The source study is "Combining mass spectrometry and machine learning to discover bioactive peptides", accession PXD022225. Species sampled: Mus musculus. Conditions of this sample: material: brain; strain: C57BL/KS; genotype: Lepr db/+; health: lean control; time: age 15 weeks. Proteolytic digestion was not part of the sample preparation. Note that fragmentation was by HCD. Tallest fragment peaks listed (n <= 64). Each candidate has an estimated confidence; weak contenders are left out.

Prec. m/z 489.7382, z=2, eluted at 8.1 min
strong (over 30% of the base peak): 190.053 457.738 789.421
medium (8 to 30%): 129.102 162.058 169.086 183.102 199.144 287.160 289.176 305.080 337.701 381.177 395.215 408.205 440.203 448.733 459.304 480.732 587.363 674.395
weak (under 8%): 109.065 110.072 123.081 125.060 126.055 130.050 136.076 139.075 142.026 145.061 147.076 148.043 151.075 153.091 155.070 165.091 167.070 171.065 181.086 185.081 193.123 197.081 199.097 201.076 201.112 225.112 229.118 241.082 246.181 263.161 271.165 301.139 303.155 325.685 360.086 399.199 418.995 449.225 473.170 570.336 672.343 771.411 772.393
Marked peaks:
y2	246.18
y4	459.30
y5	587.36
y6	674.40
y6 2+	337.70
y7	789.42
y7 2+	395.22
b1	190.05
b2	305.08
y5-NH3	570.34
y7-H2O	771.41
y7-NH3	772.39
b2-CH4SO	241.08
a1	162.06
p-CH4SO 2+	457.74
p-H2O 2+	480.73
Putative IDs:
1) (ac)-M(ox)DSQGRKV 99%
Mods: acetylation on the N-terminus and oxidation on M1
Molecular formula: C38H67N13O15S
Bonds covered: 5 of 7
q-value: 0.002
Order not fixed by the main ion series: G5-R6, K7-V8